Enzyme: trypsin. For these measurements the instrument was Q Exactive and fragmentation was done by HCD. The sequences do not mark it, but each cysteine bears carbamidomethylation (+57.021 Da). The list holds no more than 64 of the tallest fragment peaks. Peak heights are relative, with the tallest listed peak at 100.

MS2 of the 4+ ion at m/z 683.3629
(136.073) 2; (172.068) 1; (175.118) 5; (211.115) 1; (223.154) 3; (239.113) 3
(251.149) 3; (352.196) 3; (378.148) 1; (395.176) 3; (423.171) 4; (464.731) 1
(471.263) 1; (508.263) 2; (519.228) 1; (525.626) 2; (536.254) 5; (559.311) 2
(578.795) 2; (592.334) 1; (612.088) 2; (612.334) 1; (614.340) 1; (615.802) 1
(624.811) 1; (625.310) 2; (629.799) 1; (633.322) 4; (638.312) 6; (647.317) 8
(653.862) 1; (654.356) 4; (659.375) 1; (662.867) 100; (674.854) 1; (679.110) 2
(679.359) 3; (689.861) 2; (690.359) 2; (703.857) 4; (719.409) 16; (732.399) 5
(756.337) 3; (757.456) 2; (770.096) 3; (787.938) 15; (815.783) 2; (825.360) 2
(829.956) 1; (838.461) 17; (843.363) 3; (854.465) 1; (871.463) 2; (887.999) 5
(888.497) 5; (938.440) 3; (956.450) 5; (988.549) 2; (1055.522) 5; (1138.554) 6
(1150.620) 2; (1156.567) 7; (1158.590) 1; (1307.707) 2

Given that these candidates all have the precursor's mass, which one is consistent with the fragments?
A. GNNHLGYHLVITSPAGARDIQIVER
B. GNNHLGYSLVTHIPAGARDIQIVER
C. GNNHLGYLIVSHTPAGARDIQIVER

Candidate B. b and y ions matched: 13 for A, 25 for B and 12 for C.

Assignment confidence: high
Peak identities:
662.867	y12(2+)
838.461	y15(2+)
719.409	y13(2+)
787.938	y14(2+)
647.317	b12(2+)
1156.567	b11
1138.554	b11-18
638.312	b12-18(2+)
888.497	y16(2+)+i
732.399	y20(3+)
956.450	b9
536.254	b5
175.118	y1
887.999	y16(2+)
1055.522	b10
703.857	b13(2+)
654.356	y12-17(2+)
423.171	b4
223.154	internal-HL-28
770.096	y21(3+)
679.359	precursor-17(4+)+i
395.176	a4
239.113	internal-TH
251.149	internal-HL
352.196	internal-THI
756.337	b7
938.440	b9-18
843.363	b8
679.110	precursor-17(4+)
525.626	y14(3+)
757.456	y6
559.311	y15(3+)
508.263	a5
825.360	b8-18
612.088	y22(4+)
578.795	b11(2+)
136.073	Y immonium
815.783	y22(3+)
1307.707	y12-17
653.862	y12-18(2+)
614.340	y11(2+)
592.334	y16(3+)
854.465	y7-18
612.334	y22(4+)+i
519.228	b5-17
829.956	y15-17(2+)
172.068	b2